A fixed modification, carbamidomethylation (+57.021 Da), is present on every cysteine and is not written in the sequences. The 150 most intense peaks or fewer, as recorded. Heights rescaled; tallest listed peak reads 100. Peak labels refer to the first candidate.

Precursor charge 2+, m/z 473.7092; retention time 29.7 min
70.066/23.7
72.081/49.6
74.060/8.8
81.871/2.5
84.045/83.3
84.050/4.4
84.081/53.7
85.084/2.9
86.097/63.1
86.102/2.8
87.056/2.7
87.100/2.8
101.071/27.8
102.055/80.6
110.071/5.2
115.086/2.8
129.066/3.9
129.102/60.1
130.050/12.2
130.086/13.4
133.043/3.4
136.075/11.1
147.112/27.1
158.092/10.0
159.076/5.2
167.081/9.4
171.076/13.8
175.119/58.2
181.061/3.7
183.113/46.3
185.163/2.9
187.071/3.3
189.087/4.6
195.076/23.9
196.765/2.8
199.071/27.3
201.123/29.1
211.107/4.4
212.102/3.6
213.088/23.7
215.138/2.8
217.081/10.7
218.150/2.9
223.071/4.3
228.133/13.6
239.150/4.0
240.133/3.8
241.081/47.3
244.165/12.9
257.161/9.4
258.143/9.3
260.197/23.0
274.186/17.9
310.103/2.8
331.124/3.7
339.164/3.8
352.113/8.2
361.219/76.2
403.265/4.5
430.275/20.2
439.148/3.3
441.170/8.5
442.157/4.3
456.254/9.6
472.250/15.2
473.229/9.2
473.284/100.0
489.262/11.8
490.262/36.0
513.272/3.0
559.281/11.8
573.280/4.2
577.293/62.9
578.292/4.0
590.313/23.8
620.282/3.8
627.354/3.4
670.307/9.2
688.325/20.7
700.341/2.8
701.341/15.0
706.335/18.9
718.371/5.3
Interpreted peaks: y1 (175.12), y2 (274.19), y3 (361.22), y4 (490.26), y5 (577.29), y6 (706.34), b2 (241.08), y1-NH3 (158.09), y2-NH3 (257.16), y4-H2O (472.25), y5-H2O (559.28), y6-H2O (688.33), b2-H2O (223.07), b3-H2O (352.11), b4-H2O (439.15), a1 (84.05), a2 (213.09), int(ES-CO) (189.09), int(ES-H2O) (199.07), int(ES) (217.08), immonium V (72.08), immonium Q (101.07), immonium E (102.06), y5 iso1 (578.29)
Assignment: [Gln->pyro-Glu]-QEESESVR
Match confidence: 0.99
Elemental formula: C37H59N11O18 | Mass error: -0.1 ppm | Bond coverage: 6 of 7 | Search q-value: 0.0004

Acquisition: Protease for the digest: trypsin. The mass spectrometer used for acquisition was Q Exactive Plus.